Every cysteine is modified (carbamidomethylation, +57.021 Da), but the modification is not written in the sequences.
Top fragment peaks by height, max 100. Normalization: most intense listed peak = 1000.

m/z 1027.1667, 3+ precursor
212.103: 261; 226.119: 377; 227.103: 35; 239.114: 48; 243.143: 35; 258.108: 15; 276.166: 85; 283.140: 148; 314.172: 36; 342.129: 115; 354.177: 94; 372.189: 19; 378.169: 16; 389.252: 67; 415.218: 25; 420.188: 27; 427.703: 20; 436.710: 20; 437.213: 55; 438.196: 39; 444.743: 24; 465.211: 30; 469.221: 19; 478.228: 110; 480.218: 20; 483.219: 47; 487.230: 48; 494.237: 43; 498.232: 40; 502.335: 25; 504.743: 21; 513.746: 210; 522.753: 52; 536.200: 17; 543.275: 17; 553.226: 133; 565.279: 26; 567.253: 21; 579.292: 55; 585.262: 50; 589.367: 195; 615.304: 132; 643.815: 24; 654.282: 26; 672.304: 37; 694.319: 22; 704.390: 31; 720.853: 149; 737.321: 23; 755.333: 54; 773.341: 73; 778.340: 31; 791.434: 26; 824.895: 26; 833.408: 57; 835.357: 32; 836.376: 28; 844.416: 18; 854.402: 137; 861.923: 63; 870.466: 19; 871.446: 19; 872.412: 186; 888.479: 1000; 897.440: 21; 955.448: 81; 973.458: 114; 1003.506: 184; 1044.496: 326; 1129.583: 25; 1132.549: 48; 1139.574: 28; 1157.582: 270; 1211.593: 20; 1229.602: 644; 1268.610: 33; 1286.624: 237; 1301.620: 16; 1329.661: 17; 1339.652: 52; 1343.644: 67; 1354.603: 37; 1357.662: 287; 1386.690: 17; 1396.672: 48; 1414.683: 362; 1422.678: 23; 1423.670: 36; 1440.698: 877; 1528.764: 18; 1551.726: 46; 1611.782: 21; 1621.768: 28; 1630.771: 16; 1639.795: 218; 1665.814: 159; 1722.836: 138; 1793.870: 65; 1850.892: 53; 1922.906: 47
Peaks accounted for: 212.103 PN internal | 226.119 PQ internal | 227.103 PE internal | 239.114 b2 | 258.108 EAG internal | 276.166 y2 | 283.140 GPQ internal | 314.172 AIE internal | 342.129 PED internal | 354.177 AGPQ internal | 378.169 b8-H2O++ | 389.252 y3 | 415.218 TAIE internal | 427.703 b9-H2O++ | 436.710 b9++ | 437.213 PQPN internal | 438.196 PNPE internal | 444.743 y8++ | 478.228 b10-H2O++ | 480.218 b5-H2O | 487.230 b10++ | 498.232 b5 | 502.335 y4 | 513.746 b11-H2O++ | 522.753 b11++ | 553.226 PNPED internal | 567.253 b6-H2O | 579.292 b12++ | 585.262 b6 | 589.367 y5 | 615.304 y11++ | 643.815 b13++ | 654.282 b7-H2O | 704.390 y6 | 720.853 y13++ | 755.333 b8-H2O | 773.341 b8 | 791.434 y7 | 824.895 y15-NH3++ | 833.408 y15++ | 844.416 a9 | 854.402 b9-H2O | 861.923 y16++ | 870.466 y8-H2O | 871.446 y8-NH3 | 872.412 b9 | 888.479 y8 | 897.440 y17++ | 955.448 b10-H2O | 973.458 b10 | 1003.506 y9 | 1044.496 b11 | 1129.583 a12 | 1132.549 y10 | 1139.574 b12-H2O | 1157.582 b12 | 1211.593 y11-H2O | 1229.602 y11 | 1268.610 b13-H2O | 1286.624 b13 | 1329.661 a14 | 1339.652 b14-H2O | 1343.644 y12 | 1357.662 b14 | 1386.690 a15 | 1396.672 b15-H2O | 1414.683 b15 | 1422.678 y13-H2O | 1423.670 y13-NH3 | 1440.698 y13 | 1551.726 y14-NH3 | 1639.795 b17 | 1665.814 y15 | 1722.836 y16 | 1793.870 y17 | 1850.892 b19 | 1922.906 y18
Call: HTSTASSTVTAIEAGPQPNPEDPSDSLLTR - near certain
Chemical formula: C128H207N37O51; Mass error: +1.3 ppm; Matched intensity: 94%; From protein: CCHC-type domain-containing protein (LtaPh_3328900, A0A640KSM6); Location: 126-155; Species: Leishmania tarentolae; Observed mass: 3078.478 Da; Order not fixed by the main ion series: H1-T2, S3-A5, S7-T8, P16-Q17, T29-R30

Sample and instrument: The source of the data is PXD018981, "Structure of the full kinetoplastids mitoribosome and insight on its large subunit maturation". Species in the dataset: Leishmania tarentolae and Trypanosoma cruzi cruzi. Digestion protease: trypsin. Setup: Q Exactive, HCD.